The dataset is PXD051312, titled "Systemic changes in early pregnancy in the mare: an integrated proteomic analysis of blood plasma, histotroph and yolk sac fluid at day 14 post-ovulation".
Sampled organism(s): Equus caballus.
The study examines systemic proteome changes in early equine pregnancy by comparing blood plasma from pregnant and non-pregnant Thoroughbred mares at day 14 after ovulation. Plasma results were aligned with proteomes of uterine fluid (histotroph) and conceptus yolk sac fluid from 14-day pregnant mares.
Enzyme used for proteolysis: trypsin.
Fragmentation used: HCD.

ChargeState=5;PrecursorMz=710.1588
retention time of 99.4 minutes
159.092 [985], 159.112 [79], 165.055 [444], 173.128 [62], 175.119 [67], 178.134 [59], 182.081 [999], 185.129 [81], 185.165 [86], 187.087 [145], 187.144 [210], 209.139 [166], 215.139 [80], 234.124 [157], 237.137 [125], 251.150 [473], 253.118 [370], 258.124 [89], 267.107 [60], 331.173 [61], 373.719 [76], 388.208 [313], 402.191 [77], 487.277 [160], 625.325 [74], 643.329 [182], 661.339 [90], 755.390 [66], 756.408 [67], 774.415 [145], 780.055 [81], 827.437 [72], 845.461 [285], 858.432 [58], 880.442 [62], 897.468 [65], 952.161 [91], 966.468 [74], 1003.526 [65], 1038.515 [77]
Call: LHHVSSLAWLDEHTLVTTSHDASVKEWTIAY, probability 0.90
Theoretical neutral mass: 3545.7579 Da; Backbone bonds with an ion: 8 of 30; Protein match: WD repeat-containing protein 1 (WDR1, F6Z8W0); Species: Equus caballus; Measured neutral mass: 3545.758 Da
Fragment ions: 159.092 (immonium W); 182.081 (y1+); 185.129 (internal LA); 187.144 (internal TL-CO); 215.139 (internal TL); 251.150 (b2+); 253.118 (y2+); 258.124 (internal AW); 267.107 (internal EH); 331.173 (b6++); 388.208 (b3+); 487.277 (b4+); 643.329 (b6-H2O+); 661.339 (b6+); 756.408 (b7-H2O+); 774.415 (b7+); 845.461 (b8+)